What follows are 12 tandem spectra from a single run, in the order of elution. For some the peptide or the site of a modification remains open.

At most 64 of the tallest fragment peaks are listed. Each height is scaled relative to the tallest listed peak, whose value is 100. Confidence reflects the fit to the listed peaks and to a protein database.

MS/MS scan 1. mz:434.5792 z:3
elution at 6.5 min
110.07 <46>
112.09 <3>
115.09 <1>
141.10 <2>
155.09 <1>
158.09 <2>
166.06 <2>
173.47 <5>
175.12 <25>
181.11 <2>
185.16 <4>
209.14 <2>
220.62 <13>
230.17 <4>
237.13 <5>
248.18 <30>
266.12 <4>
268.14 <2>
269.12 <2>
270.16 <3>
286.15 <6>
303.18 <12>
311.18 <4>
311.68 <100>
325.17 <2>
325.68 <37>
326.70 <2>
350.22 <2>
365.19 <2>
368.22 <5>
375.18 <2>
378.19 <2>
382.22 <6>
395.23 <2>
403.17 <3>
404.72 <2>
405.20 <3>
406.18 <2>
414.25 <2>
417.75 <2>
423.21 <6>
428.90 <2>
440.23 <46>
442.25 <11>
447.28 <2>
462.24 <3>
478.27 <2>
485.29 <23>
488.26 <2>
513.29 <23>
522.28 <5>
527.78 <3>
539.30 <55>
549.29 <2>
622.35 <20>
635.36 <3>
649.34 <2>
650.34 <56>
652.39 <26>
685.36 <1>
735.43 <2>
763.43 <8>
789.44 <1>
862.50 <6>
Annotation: imm(H) at 110.07; imm(R-NH3) at 112.09; y(1)-NH3 at 158.09; y(1) at 175.12; int VH-CO at 209.14; y(3)^2+ at 220.62; intact tag at 230.17; int VH at 237.13; int HQ at 266.12; y(4)^2+ at 270.16; y(2)-NH3 at 286.15; y(2) at 303.18; b(4)^2+ at 325.68; y(5)^2+ at 326.70; int HLV at 350.22; int VHQ at 365.19; b(5)^2+ at 382.22; y(6)^2+ at 395.23; a(2) at 414.25; y(3)-NH3 at 423.21; p-NH3^3+ at 428.90; y(3) at 440.23; b(2) at 442.25; int LVHQ at 478.27; a(3) at 485.29; b(3) at 513.29; y(4)-NH3 at 522.28; y(4) at 539.30; a(4) at 622.35; y(5)-NH3 at 635.36; b(4) at 650.34; y(5) at 652.39; a(5) at 735.43; b(5) at 763.43; y(6) at 789.44; b(6) at 862.50
Shortlist:
1) (+229.16)-Q(-17.03)TAHLVHQR, probability 75%

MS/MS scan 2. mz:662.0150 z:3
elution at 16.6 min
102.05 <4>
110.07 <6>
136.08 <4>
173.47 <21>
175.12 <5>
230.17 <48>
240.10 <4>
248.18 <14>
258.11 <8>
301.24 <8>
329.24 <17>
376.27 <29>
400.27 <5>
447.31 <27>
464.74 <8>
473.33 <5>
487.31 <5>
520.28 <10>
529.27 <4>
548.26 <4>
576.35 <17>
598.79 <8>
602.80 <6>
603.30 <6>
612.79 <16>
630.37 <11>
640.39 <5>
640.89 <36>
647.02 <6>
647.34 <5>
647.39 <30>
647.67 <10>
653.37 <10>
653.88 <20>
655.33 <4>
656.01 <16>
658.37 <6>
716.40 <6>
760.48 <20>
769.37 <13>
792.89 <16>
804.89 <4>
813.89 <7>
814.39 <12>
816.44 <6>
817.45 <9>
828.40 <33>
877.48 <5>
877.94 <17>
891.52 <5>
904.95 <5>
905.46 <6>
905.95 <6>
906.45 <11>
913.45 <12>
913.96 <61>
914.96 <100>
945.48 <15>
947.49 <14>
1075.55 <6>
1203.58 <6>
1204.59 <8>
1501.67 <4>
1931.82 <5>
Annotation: nothing assigned
Shortlist: none found

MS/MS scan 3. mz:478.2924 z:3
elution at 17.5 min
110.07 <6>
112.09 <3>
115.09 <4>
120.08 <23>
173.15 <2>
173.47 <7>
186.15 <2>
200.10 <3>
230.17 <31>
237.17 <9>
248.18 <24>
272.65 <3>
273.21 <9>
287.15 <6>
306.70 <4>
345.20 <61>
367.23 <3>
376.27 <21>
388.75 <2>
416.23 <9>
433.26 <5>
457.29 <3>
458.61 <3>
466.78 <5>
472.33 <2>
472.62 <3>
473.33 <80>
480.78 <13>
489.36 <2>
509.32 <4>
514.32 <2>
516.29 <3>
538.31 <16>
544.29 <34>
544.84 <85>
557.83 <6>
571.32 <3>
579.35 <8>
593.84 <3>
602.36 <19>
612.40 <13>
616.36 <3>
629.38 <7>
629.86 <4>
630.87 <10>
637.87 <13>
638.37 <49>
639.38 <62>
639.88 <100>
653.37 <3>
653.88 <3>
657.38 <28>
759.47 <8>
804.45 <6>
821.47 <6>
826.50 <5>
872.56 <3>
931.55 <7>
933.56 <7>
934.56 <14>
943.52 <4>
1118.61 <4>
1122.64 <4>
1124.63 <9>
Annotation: imm(R-NH3) at 112.09; imm(F) at 120.08; int AQ at 200.10; intact tag at 230.17; y(2)^2+ at 237.17; y(3)-NH3^2+ at 306.70; b(1) at 345.20; y(1) at 376.27; y(4)^2+ at 388.75; b(2) at 416.23; p-NH3^3+ at 472.62; y(2) at 473.33; b(6)^2+ at 480.78; y(6)^2+ at 509.32; a(3) at 516.29; b(3) at 544.29; y(7)^2+ at 544.84; y(3)-NH3 at 612.40; a(4) at 629.38; b(4) at 657.38; y(4)-NH3 at 759.47; b(5) at 804.45; y(5)-NH3 at 872.56; b(6)-NH3 at 943.52
Shortlist:
1) (+229.16)-N(+0.98)AQLFRPK(+229.16), probability 99%

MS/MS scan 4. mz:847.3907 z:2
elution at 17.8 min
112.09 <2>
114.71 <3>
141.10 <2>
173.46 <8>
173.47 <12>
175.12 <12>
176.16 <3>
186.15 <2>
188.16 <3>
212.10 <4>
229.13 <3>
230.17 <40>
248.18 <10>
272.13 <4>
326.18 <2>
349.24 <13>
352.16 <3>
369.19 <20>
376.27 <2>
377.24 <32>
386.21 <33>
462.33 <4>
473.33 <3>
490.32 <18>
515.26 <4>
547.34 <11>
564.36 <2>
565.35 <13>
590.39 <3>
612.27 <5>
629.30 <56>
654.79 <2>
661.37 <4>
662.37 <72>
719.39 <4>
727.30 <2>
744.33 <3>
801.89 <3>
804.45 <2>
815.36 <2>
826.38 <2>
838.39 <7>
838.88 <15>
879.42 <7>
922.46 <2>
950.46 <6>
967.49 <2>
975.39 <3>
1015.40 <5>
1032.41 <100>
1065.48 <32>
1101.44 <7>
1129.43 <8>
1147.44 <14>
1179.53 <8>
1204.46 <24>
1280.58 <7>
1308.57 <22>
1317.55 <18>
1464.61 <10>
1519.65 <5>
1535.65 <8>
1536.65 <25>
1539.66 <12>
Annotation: imm(R-NH3) at 112.09; y(1) at 175.12; int PN at 212.10; intact tag at 230.17; y(2)-NH3 at 272.13; a(1) at 349.24; y(3)-NH3 at 369.19; b(1) at 377.24; y(3) at 386.21; a(2) at 462.33; b(2) at 490.32; y(4) at 515.26; b(3) at 547.34; y(5)-NH3 at 612.27; y(5) at 629.30; b(4) at 662.37; b(5) at 719.39; y(6)-NH3 at 727.30; y(6) at 744.33; y(7) at 815.36; p-H2O^2+ at 838.39; p-NH3^2+ at 838.88; b(6) at 879.42; a(7) at 922.46; b(7) at 950.46; y(8) at 975.39; y(9)-NH3 at 1015.40; y(9) at 1032.41; b(8) at 1065.48; y(10)-H2O at 1129.43; y(10) at 1147.44; b(9) at 1179.53; y(11) at 1204.46; a(10) at 1280.58; b(10) at 1308.57; y(12) at 1317.55
Shortlist:
1) (+229.16)-FLGN(+0.98)GC(+57.02)ADNEPNR, probability 99%

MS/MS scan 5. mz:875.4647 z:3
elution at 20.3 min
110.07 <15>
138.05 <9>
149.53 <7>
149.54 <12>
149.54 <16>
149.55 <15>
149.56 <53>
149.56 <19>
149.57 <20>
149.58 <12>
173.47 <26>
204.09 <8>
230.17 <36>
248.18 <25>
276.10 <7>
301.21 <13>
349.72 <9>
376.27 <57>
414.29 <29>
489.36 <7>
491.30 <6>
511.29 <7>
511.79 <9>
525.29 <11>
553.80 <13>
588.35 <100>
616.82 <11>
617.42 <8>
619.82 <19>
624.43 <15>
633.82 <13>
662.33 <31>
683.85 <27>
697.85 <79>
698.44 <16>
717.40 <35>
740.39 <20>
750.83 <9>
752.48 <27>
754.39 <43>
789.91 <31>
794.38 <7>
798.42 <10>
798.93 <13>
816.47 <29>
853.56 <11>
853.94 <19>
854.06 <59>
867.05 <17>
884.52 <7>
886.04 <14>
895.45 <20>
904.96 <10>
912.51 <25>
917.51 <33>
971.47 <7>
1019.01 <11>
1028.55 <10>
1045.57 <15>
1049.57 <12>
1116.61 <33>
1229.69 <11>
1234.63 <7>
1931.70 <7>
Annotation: imm(H) at 110.07; intact tag at 230.17; b(1) at 301.21; y(1) at 376.27; b(2) at 414.29; y(2) at 491.30; b(7)^2+ at 525.29; b(8)^2+ at 553.80; y(3) at 588.35; b(4) at 624.43; b(9)^2+ at 633.82; b(10)^2+ at 662.33; b(11)^2+ at 697.85; y(4) at 717.40; b(5) at 752.48; b(12)^2+ at 754.39; b(13)^2+ at 789.91; y(5) at 816.47; b(14)^2+ at 853.94; a(6) at 884.52; b(15)-H2O^2+ at 895.45; b(6) at 912.51; y(6) at 917.51; y(7)-NH3 at 1028.55; y(7) at 1045.57; b(7) at 1049.57; y(8) at 1116.61; y(9) at 1229.69
Shortlist:
1) (+229.16)-ALPLQC(+57.02)HGC(+57.02)GALAQTVEPDK(+229.16) with an M+1 precursor, probability 99%

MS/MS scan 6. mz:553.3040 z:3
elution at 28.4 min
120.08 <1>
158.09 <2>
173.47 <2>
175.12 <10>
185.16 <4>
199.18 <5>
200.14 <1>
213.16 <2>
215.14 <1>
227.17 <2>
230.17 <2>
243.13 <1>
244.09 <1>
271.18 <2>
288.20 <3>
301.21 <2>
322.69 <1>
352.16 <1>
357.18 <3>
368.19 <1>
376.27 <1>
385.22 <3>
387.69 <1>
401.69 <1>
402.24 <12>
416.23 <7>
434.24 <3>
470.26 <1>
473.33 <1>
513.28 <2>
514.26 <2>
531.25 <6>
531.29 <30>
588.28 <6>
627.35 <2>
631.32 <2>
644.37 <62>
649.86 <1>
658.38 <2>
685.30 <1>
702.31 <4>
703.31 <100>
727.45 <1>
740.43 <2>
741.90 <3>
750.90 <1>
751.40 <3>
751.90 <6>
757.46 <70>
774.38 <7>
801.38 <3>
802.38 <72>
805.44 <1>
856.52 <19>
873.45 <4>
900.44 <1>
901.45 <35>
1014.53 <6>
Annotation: y(1)-NH3 at 158.09; y(1) at 175.12; int VL-CO at 185.16; int LL-CO at 199.18; int VL at 213.16; int LE-CO at 215.14; int LL at 227.17; intact tag at 230.17; int LE at 243.13; int EN at 244.09; y(2)-NH3 at 271.18; y(2) at 288.20; b(1) at 301.21; y(5)^2+ at 322.69; int LEN at 357.18; y(3)-NH3 at 385.22; y(3) at 402.24; b(2) at 416.23; int LLEN at 470.26; y(4)-H2O at 513.28; y(4)-NH3 at 514.26; b(4) at 588.28; y(5)-NH3 at 627.35; y(5) at 644.37; b(5)-H2O at 685.30; b(5) at 703.31; y(6)-NH3 at 740.43; y(6) at 757.46; a(6) at 774.38; b(6) at 802.38; y(7) at 856.52; a(7) at 873.45; b(7) at 901.45; b(8) at 1014.53
Shortlist:
1) (+229.16)-ADN(+0.98)GDVVLLENLR, probability 99%

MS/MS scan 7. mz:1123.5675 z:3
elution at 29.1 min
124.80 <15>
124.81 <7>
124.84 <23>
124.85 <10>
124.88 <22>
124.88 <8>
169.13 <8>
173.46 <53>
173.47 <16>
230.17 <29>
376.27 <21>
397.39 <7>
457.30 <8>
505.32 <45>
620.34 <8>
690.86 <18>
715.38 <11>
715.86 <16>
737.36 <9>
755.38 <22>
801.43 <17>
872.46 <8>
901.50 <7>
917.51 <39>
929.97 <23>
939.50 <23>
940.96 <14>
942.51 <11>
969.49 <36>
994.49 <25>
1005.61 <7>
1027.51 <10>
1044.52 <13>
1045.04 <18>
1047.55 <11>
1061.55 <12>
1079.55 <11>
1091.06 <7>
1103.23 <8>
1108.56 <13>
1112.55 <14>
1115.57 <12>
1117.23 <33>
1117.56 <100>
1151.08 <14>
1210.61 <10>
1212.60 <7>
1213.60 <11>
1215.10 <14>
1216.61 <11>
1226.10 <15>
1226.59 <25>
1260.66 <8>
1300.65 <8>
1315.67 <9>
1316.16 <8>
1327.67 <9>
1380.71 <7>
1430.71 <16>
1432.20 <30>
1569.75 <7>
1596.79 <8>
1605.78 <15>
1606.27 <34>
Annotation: intact tag at 230.17; y(1) at 376.27; y(2) at 505.32; b(10)^2+ at 690.86; b(11)^2+ at 755.38; y(16)^2+ at 929.97; y(17)^2+ at 994.49; p-H2O^3+ at 1117.23; p-NH3^3+ at 1117.56; y(9) at 1315.67; b(10) at 1380.71; b(25)^2+ at 1432.20
Shortlist:
1) (+229.16)-QRNSALEHSQETGAAGEGRQGNPEEEK(+229.16) with an M+1 precursor, probability 25%

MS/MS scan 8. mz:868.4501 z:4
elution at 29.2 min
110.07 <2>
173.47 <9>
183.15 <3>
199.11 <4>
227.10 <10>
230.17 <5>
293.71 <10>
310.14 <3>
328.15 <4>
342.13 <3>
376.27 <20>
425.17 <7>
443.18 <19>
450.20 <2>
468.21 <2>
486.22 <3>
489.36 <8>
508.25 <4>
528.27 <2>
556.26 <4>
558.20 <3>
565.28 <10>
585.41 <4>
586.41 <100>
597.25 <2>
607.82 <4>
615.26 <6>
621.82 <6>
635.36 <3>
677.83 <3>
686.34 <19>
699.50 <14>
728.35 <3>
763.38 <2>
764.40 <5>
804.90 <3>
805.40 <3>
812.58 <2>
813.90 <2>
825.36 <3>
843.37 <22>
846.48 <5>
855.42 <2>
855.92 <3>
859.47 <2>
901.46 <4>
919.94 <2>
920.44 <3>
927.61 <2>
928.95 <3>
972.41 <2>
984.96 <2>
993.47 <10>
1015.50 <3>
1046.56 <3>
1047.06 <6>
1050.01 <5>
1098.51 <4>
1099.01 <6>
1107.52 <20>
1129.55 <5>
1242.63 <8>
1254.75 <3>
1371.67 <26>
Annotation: imm(H) at 110.07; int EP-CO at 199.11; int EP at 227.10; intact tag at 230.17; y(3)^2+ at 293.71; int PET-H2O at 310.14; int PET at 328.15; int DPE at 342.13; y(1) at 376.27; int DPET at 443.18; int PGTTE at 486.22; y(2) at 489.36; b(6)^2+ at 508.25; int PETDL at 556.26; b(7)^2+ at 565.28; y(3) at 586.41; int PGTTEE at 615.26; b(8)^2+ at 621.82; b(3) at 635.36; b(9)-NH3^2+ at 677.83; b(9)^2+ at 686.34; y(4) at 699.50; b(11)^2+ at 763.38; b(4) at 764.40; b(12)-H2O^2+ at 804.90; b(12)-H2O^2+ iso1 at 805.40; y(5) at 812.58; b(12)^2+ at 813.90; b(13)-H2O^2+ at 855.42; b(13)-NH3^2+ at 855.92; b(5) at 901.46; b(14)-H2O^2+ at 919.94; b(14)-NH3^2+ at 920.44; y(6) at 927.61; b(14)^2+ at 928.95; b(15)-NH3^2+ at 984.96; b(15)^2+ at 993.47; b(6) at 1015.50; b(16)^2+ at 1050.01; b(17)-H2O^2+ at 1098.51; b(17)-NH3^2+ at 1099.01; b(17)^2+ at 1107.52; b(7) at 1129.55; b(8) at 1242.63; y(9) at 1254.75; b(9) at 1371.67
Shortlist:
1) (+229.16)-YLEEHNNIEPGTTEELDPETDLLPIK(+229.16) with an M+3 precursor, probability 99%

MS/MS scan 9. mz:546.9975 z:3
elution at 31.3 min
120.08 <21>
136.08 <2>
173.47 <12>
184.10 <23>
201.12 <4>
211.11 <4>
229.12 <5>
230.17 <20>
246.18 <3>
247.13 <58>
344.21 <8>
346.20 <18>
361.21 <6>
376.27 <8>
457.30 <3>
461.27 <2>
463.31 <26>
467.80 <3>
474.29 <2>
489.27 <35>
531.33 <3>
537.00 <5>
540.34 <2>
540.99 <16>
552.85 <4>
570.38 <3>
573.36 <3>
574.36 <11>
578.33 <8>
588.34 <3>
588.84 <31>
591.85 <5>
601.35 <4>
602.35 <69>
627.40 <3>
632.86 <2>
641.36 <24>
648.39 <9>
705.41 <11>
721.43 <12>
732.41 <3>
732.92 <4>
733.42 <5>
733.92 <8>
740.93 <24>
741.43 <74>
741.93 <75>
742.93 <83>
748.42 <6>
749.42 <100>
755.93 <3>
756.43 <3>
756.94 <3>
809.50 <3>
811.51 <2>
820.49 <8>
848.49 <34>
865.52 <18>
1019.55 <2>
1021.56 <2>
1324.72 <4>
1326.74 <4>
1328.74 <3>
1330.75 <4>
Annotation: intact tag at 230.17; b(1) at 344.21; y(1) at 376.27; b(2) at 457.30; y(2) at 463.31; p-H2O^3+ at 540.99; b(3) at 570.38; y(9)^2+ at 591.85; b(4) at 627.40; y(10)^2+ at 648.39; b(6)-H2O at 809.50
Shortlist:
1) (+229.16)-NLLGLSLVDSK(+229.16) with a sodium ion in place of a proton (+21.982 Da); the site is not settled, probability 40%

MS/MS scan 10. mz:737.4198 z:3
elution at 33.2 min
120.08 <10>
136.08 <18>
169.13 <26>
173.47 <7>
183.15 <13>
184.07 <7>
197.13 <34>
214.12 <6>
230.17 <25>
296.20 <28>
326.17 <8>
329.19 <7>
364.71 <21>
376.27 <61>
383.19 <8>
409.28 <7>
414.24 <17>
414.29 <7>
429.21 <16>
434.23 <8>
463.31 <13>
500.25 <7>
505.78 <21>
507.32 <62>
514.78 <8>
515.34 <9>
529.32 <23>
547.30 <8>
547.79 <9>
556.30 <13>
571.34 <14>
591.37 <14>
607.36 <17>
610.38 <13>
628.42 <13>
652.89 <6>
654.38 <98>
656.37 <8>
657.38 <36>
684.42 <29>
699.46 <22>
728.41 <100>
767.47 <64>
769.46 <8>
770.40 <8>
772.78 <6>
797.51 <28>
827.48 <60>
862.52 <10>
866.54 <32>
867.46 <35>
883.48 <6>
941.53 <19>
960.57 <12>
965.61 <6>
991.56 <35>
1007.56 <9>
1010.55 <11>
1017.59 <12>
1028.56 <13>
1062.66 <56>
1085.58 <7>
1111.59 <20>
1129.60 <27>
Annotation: imm(F) at 120.08; int VN at 214.12; intact tag at 230.17; y(1) at 376.27; b(2) at 414.29; y(2) at 507.32; b(3) at 529.32; y(3) at 654.38; b(4) at 657.38; b(5) at 728.41; y(4) at 767.47; b(6) at 827.48; y(5) at 866.54; b(7) at 941.53; y(6) at 965.61; b(8)-H2O at 1010.55; b(8) at 1028.56; b(9)-H2O at 1111.59; b(9) at 1129.60
Shortlist:
1) (+229.16)-AIDQAVNSTP(+15.99)VVLFMK(+229.16) with an M+3 precursor, probability 99%

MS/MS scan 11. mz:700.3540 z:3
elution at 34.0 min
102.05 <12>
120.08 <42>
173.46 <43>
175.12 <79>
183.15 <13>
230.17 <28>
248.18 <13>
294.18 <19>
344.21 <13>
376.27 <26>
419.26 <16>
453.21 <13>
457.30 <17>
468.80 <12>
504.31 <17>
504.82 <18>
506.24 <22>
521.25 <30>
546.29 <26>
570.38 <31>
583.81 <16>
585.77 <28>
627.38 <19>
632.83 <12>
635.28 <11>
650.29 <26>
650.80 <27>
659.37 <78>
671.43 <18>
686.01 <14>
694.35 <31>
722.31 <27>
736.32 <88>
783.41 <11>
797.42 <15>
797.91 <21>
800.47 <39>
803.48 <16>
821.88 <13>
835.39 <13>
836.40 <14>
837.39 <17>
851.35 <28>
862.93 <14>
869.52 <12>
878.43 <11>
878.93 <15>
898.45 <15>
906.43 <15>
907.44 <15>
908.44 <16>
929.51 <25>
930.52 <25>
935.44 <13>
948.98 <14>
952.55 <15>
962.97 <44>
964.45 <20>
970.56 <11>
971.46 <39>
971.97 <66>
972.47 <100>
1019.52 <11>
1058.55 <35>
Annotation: imm(E) at 102.05; y(1) at 175.12; intact tag at 230.17; b(1) at 344.21; b(2) at 457.30; y(4) at 506.24; b(3) at 570.38; y(10)^2+ at 585.77; y(5) at 635.28; y(11)^2+ at 650.29; y(11)^2+ iso1 at 650.80; b(4) at 671.43; p-H2O^3+ at 694.35; y(6) at 722.31; b(5) at 800.47; y(14)^2+ at 821.88; y(7) at 835.39; y(7) iso1 at 836.40; y(15)^2+ at 878.43; y(15)^2+ iso1 at 878.93; y(8) at 906.43; y(8) iso1 at 907.44; y(8) iso2 at 908.44; b(6) at 929.51; b(6) iso1 at 930.52; y(9) at 1019.52
Shortlist:
1) (+229.16)-NLLTEEELAISEMAER, carrying a sodium ion in place of a proton (+21.982 Da) at an undetermined site, probability 90%

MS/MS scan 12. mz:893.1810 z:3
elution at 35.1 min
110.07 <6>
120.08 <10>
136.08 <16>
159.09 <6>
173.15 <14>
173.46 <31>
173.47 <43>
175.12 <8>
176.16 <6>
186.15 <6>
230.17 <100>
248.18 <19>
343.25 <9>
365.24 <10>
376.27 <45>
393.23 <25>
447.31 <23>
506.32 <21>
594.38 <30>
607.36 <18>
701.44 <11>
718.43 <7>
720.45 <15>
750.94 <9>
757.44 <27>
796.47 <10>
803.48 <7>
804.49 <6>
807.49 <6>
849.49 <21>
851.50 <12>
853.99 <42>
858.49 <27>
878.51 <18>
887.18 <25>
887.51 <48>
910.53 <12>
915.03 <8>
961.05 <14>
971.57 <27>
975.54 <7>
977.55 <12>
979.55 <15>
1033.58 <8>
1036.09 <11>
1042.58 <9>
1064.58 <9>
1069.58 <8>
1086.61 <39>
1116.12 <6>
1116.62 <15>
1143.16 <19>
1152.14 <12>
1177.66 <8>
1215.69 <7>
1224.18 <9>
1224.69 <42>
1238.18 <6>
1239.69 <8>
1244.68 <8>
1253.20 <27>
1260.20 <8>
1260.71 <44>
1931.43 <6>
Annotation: imm(F) at 120.08; imm(Y) at 136.08; intact tag at 230.17; a(1) at 365.24; y(1) at 376.27; b(1) at 393.23; y(2) at 447.31; b(2) at 506.32; y(3) at 594.38; b(3) at 607.36; b(4) at 720.45; y(8)^2+ at 750.94; y(4) at 757.44; y(9)^2+ at 807.49; b(5) at 849.49; b(10)^2+ at 853.99; y(5) at 858.49; p-H2O^3+ at 887.18; p-NH3^3+ at 887.51; b(11)^2+ at 910.53; y(11)^2+ at 915.03; b(12)^2+ at 961.05; y(6) at 971.57; b(6) at 977.55; y(12)^2+ at 979.55; b(13)-H2O^2+ at 1033.58; y(13)^2+ at 1036.09; b(13)^2+ at 1042.58; b(7) at 1064.58; y(14)^2+ at 1086.61; b(14)^2+ at 1116.12; b(14)^2+ iso1 at 1116.62; y(15)^2+ at 1143.16; b(8) at 1177.66
Shortlist:
1) (+229.16)-YLTLEQSLK(+229.16)D(+57.02)LTYFAK(+229.16), probability 90%

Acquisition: The specimen is from Thermochaetoides thermophila. Conditions of this sample: strain: CGMCC 3.17990; material: mycelium; medium: CCM medium; time: 3 days growth; temperature: 30, 50 and 55 °C mixed in one TMT set; fraction: 3. The enzyme used for digestion was trypsin. Instrument: Q Exactive Plus, HCD.